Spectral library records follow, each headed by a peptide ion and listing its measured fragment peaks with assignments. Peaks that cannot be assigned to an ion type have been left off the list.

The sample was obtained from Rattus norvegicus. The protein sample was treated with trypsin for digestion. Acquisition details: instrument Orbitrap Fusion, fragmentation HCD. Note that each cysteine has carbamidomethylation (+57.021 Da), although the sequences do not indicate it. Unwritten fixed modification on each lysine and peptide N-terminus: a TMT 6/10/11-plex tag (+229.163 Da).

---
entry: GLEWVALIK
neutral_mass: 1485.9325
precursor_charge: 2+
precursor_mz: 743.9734
msms:
  - {Mz: 230.170, intensity: 100, ann: "cleaved tag"}
  - {Mz: 529.319, intensity: 95, ann: "b(3)"}
  - {Mz: 376.277, intensity: 88, ann: "y(1)"}
  - {Mz: 715.399, intensity: 87, ann: "b(4)"}
  - {Mz: 885.504, intensity: 83, ann: "b(6)"}
  - {Mz: 998.588, intensity: 56, ann: "b(7)"}
  - {Mz: 814.468, intensity: 55, ann: "b(5)"}
  - {Mz: 673.482, intensity: 47, ann: "y(4)"}
  - {Mz: 489.361, intensity: 44, ann: "y(2)"}
  - {Mz: 687.404, intensity: 33, ann: "a(4)"}
  - {Mz: 602.446, intensity: 31, ann: "y(3)"}
  - {Mz: 372.282, intensity: 31, ann: "a(2)"}
  - {Mz: 400.276, intensity: 30, ann: "b(2)"}
  - {Mz: 772.551, intensity: 23, ann: "y(5)"}
  - {Mz: 287.192, intensity: 23, ann: "b(1)"}
  - {Mz: 501.324, intensity: 20, ann: "a(3)"}
  - {Mz: 786.471, intensity: 18, ann: "a(5)"}
  - {Mz: 958.631, intensity: 17, ann: "y(6)"}
  - {Mz: 1111.676, intensity: 14, ann: "b(8)"}
  - {Mz: 1087.667, intensity: 12, ann: "y(7)"}
  - {Mz: 159.092, intensity: 12, ann: "immonium W"}
  - {Mz: 259.197, intensity: 8, ann: "a(1)"}
  - {Mz: 857.510, intensity: 8, ann: "a(6)"}
  - {Mz: 970.595, intensity: 7, ann: "a(7)"}
How sure: 0.99

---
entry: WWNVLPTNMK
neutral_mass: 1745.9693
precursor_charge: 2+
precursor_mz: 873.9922
msms:
  - {Mz: 230.170, intensity: 100, ann: "cleaved tag"}
  - {Mz: 716.371, intensity: 46, ann: "b(3)"}
  - {Mz: 819.459, intensity: 43, ann: "y(5)"}
  - {Mz: 416.250, intensity: 36, ann: "b(1)"}
  - {Mz: 815.440, intensity: 26, ann: "b(4)"}
  - {Mz: 376.276, intensity: 18, ann: "y(1)"}
  - {Mz: 388.255, intensity: 16, ann: "a(1)"}
  - {Mz: 602.329, intensity: 16, ann: "b(2)"}
  - {Mz: 787.445, intensity: 14, ann: "a(4)"}
  - {Mz: 928.524, intensity: 12, ann: "b(5)"}
  - {Mz: 688.376, intensity: 11, ann: "a(3)"}
  - {Mz: 932.542, intensity: 9, ann: "y(6)"}
  - {Mz: 621.359, intensity: 9, ann: "y(3)"}
  - {Mz: 507.317, intensity: 9, ann: "y(2)"}
  - {Mz: 301.129, intensity: 8, ann: "int WN"}
  - {Mz: 574.334, intensity: 7, ann: "a(2)"}
  - {Mz: 159.091, intensity: 6, ann: "immonium W"}
  - {Mz: 313.150, intensity: 5, ann: "int PTN"}
  - {Mz: 722.407, intensity: 5, ann: "y(4)"}
  - {Mz: 400.197, intensity: 4, ann: "int WNV"}
  - {Mz: 295.140, intensity: 3, ann: "int PTN-H2O"}
  - {Mz: 181.097, intensity: 3, ann: "int PT-H2O"}
  - {Mz: 1145.652, intensity: 2, ann: "y(8)"}
  - {Mz: 911.496, intensity: 2, ann: "b(5)-NH3"}
  - {Mz: 1031.613, intensity: 2, ann: "y(7)"}
  - {Mz: 704.396, intensity: 2, ann: "y(4)-H2O"}
  - {Mz: 900.527, intensity: 2, ann: "a(5)"}
  - {Mz: 199.108, intensity: 2, ann: "int PT"}
  - {Mz: 802.434, intensity: 2, ann: "y(5)-NH3"}
How sure: 0.99

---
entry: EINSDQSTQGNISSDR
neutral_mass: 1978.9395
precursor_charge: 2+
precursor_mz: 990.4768
msms:
  - {Mz: 359.214, intensity: 100, ann: "b(1)"}
  - {Mz: 230.171, intensity: 89, ann: "cleaved tag"}
  - {Mz: 175.119, intensity: 67, ann: "y(1)"}
  - {Mz: 331.219, intensity: 53, ann: "a(1)"}
  - {Mz: 788.401, intensity: 47, ann: "b(5)"}
  - {Mz: 586.343, intensity: 26, ann: "b(3)"}
  - {Mz: 472.297, intensity: 22, ann: "b(2)"}
  - {Mz: 1192.558, intensity: 21, ann: "y(11)"}
  - {Mz: 444.304, intensity: 16, ann: "a(2)"}
  - {Mz: 158.092, intensity: 15, ann: "y(1)-NH3"}
  - {Mz: 916.459, intensity: 13, ann: "b(6)"}
  - {Mz: 977.467, intensity: 13, ann: "y(9)"}
  - {Mz: 748.361, intensity: 13, ann: "y(7)"}
  - {Mz: 360.152, intensity: 10, ann: "y(3)-NH3"}
  - {Mz: 464.212, intensity: 10, ann: "y(4)"}
  - {Mz: 1064.500, intensity: 8, ann: "y(10)"}
  - {Mz: 230.114, intensity: 8, ann: "int TQ"}
  - {Mz: 273.120, intensity: 8, ann: "y(2)-NH3"}
  - {Mz: 770.388, intensity: 8, ann: "b(5)-H2O"}
  - {Mz: 202.083, intensity: 7, ann: "int NS"}
  - {Mz: 401.179, intensity: 7, ann: "int TQGN"}
  - {Mz: 445.170, intensity: 7, ann: "int NSDQ"}
  - {Mz: 674.309, intensity: 7, ann: "y(6)-NH3"}
How sure: 0.99

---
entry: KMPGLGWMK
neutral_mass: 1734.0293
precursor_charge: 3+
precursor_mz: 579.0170
msms:
  - {Mz: 230.170, intensity: 100, ann: "cleaved tag"}
  - {Mz: 376.276, intensity: 46, ann: "y(1)"}
  - {Mz: 507.317, intensity: 41, ann: "y(2)"}
  - {Mz: 436.775, intensity: 34, ann: "b(4)²⁺"}
  - {Mz: 294.218, intensity: 34, ann: "b(1)²⁺"}
  - {Mz: 1017.576, intensity: 33, ann: "y(7)"}
  - {Mz: 750.418, intensity: 33, ann: "y(4)"}
  - {Mz: 521.827, intensity: 31, ann: "b(6)²⁺"}
  - {Mz: 359.738, intensity: 28, ann: "b(2)²⁺"}
  - {Mz: 587.429, intensity: 28, ann: "b(1)"}
  - {Mz: 159.091, intensity: 17, ann: "immonium W"}
  - {Mz: 718.470, intensity: 16, ann: "b(2)"}
  - {Mz: 493.317, intensity: 14, ann: "b(5)²⁺"}
  - {Mz: 693.396, intensity: 13, ann: "y(3)"}
  - {Mz: 920.523, intensity: 11, ann: "y(6)"}
  - {Mz: 614.868, intensity: 11, ann: "b(7)²⁺"}
  - {Mz: 1042.649, intensity: 10, ann: "b(6)"}
  - {Mz: 1148.616, intensity: 9, ann: "y(8)"}
  - {Mz: 559.434, intensity: 8, ann: "a(1)"}
  - {Mz: 957.633, intensity: 7, ann: "a(5)"}
  - {Mz: 863.503, intensity: 7, ann: "y(5)"}
  - {Mz: 872.544, intensity: 7, ann: "b(4)"}
  - {Mz: 690.474, intensity: 6, ann: "a(2)"}
  - {Mz: 985.628, intensity: 5, ann: "b(5)"}
How sure: 0.99